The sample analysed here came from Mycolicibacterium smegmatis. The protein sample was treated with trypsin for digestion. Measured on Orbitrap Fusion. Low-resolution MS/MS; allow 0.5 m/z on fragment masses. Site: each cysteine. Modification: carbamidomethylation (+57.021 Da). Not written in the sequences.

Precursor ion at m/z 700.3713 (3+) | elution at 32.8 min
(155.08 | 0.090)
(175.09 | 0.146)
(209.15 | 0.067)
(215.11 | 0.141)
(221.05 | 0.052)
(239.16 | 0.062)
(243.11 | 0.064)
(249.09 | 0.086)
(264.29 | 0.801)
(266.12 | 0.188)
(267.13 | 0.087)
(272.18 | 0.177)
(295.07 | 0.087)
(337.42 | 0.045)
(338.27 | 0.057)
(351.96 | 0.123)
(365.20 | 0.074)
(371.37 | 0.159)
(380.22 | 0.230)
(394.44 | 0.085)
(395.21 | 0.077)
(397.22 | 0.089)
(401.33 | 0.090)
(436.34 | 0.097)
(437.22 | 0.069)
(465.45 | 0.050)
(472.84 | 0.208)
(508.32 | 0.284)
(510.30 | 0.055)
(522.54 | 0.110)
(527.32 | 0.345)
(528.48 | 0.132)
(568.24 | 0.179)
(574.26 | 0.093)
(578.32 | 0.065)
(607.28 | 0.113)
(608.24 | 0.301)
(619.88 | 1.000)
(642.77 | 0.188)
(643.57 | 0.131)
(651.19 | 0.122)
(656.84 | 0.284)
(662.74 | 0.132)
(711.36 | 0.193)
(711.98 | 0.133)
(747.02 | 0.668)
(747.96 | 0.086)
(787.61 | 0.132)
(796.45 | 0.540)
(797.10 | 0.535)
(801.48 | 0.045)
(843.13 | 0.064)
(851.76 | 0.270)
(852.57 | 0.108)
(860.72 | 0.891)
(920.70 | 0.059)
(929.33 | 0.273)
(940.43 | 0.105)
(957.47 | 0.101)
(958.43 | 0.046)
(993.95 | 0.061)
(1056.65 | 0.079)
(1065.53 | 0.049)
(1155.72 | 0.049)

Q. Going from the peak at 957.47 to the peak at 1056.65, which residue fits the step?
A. Observed difference: 99.18. Matching residue: valine (V). Residue mass: 99.07.

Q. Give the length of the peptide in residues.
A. Its length is 18 residues.

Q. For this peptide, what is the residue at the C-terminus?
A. Arginine, R.

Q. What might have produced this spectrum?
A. IEHQVAHEVVSEVDVRPR (99%)

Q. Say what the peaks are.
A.
y1	175.09
a2	215.11
b2	243.11
y4++	264.29
y2	272.18
y6++	371.37
b3	380.22
b8++	472.84
b4	508.32
y4-NH3	510.30
b9++	522.54
y4	527.32
y4 isotope	528.48
y15+++	574.26
y10++	578.32
b5	607.28
y16+++	619.88
y17+++	662.74
y12++	711.36
y13++	747.02
y14++	796.45
y15++	860.72
y16++	929.33
y8-NH3	940.43
y8	957.47
y8 isotope	958.43
y9	1056.65
y10	1155.72

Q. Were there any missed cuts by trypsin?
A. Missed sites: 0.

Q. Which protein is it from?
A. Putative ligase MSMEG_5435/MSMEI_5285 (MSMEG_5435, A0R3D6), residues 499 to 516.

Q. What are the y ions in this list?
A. y1, y2, y4, y6, y8, y9, y10, y12, y13, y14, y15, y16 and y17.